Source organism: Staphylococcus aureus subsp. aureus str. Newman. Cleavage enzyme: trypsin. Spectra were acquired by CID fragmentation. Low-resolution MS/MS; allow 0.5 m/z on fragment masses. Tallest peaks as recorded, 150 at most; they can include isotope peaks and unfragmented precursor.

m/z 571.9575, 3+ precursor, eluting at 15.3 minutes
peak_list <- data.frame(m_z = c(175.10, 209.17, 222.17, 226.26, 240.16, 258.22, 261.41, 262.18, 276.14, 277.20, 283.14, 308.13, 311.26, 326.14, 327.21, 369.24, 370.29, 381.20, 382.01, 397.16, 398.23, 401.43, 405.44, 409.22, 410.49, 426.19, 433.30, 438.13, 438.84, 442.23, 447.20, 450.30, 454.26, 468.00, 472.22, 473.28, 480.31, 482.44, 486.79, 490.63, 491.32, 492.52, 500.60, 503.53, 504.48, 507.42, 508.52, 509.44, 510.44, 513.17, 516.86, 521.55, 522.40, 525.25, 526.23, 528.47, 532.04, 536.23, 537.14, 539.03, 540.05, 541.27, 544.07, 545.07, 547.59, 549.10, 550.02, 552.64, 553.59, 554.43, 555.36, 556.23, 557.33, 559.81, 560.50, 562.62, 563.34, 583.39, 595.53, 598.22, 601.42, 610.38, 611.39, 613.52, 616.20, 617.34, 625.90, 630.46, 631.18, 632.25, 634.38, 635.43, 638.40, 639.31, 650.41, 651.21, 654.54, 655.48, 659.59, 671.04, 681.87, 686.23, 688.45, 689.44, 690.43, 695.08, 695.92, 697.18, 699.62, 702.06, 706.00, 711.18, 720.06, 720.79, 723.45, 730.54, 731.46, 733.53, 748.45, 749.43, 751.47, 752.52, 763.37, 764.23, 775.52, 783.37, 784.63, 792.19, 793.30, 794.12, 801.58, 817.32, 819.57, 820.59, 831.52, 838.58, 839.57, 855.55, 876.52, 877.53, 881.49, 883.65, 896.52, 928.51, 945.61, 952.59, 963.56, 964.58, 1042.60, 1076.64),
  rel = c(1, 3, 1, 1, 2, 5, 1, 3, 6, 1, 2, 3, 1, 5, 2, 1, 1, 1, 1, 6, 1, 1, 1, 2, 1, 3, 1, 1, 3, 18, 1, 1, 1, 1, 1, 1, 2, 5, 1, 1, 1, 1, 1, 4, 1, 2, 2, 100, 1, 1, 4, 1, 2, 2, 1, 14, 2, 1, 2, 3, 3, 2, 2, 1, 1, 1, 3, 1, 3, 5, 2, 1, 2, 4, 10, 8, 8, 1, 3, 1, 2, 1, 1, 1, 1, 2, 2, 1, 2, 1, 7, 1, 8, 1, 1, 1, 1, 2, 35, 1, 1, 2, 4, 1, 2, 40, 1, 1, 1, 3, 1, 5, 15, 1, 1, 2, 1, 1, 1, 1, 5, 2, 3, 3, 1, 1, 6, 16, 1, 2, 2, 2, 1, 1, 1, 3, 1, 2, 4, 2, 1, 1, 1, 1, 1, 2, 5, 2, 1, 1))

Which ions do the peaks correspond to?
258.22 -> y2-H2O+, 276.14 -> y2+, 308.13 -> b3-H2O+, 326.14 -> b3+, 397.16 -> b4+, 398.23 -> b4+ 13C, 438.84 -> y9++, 482.44 -> y10++, 509.44 -> y16+++, 528.47 -> y17+++, 539.03 -> y11++, 560.50 -> b13-H2O++, 595.53 -> y12++, 617.34 -> y6-NH3+, 634.38 -> y6+, 635.43 -> y6+ 13C, 638.40 -> b7+, 639.31 -> b7+ 13C, 659.59 -> y14++, 695.08 -> y15++, 720.06 -> b16++, 751.47 -> b8+, 752.52 -> b8+ 13C, 763.37 -> y16++, 784.63 -> b17++, 792.19 -> y17++, 838.58 -> b9+, 839.57 -> b9+ 13C, 876.52 -> y9+, 877.53 -> y9+ 13C, 963.56 -> y10+, 964.58 -> y10+ 13C

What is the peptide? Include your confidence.
MGHAGAIISGGKGTAEEK (0.99)

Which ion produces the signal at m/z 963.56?
The ion at m/z 963.56 is y10+, corresponding to the last 10 residues (SGGKGTAEEK), charge 1+.

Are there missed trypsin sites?
The chain stayed uncut after K12, which makes 1.

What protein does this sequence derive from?
Succinate--CoA ligase [ADP-forming] subunit alpha (sucD, P66866), residues 245 to 262.